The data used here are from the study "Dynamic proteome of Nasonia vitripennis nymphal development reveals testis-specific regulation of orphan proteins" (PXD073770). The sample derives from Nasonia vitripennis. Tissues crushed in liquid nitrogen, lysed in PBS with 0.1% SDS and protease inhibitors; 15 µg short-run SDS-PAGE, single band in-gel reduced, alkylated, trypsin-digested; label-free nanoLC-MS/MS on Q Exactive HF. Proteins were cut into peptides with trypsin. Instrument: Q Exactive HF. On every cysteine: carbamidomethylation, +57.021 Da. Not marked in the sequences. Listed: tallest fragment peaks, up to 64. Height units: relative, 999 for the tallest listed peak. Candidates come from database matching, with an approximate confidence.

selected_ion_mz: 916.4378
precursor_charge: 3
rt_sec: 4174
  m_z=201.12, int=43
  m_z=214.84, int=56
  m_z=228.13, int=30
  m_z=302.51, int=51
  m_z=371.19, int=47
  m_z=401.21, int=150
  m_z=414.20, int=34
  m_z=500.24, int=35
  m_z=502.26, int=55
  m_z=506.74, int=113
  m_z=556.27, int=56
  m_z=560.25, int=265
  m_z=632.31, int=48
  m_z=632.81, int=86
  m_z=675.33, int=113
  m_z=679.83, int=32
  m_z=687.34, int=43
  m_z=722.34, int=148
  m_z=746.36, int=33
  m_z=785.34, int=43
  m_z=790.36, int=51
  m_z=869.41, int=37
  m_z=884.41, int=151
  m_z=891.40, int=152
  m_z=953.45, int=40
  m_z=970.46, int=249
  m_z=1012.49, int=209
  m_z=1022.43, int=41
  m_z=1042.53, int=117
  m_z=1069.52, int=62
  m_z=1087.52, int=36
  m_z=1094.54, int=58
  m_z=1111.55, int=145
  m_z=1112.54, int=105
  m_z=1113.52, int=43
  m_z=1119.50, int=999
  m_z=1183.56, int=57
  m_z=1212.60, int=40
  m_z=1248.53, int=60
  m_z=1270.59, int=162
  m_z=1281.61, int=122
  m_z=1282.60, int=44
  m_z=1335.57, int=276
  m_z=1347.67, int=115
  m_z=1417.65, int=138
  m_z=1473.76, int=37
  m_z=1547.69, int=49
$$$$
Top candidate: ADFSVHQVQVTSLSEPMTDEELER, high
Molecular formula: C116H183N31O44S
Calculated mass: 2746.2756 Da
Matched intensity: 64%
Backbone bonds with an ion: 12 of 23
Precursor neutral mass: 2746.292 Da
Residues whose order the peaks leave open: A1-Q7, S12-L13, E20-R24
Peaks accounted for:
ion	m/z
int. VT	201.12
int. QV	228.13
b9++	506.74
b10++	556.27
y9++	560.25
y5	675.33
b7	785.34
y6	790.36
b8	884.41
y7	891.40
b18-H2O++	970.46
b9	1012.49
y8	1022.43
b10-NH3	1094.54
b10	1111.55
y9	1119.50
b11	1212.60
y10	1248.53
b12-H2O	1281.61
b12-NH3	1282.60
y11	1335.57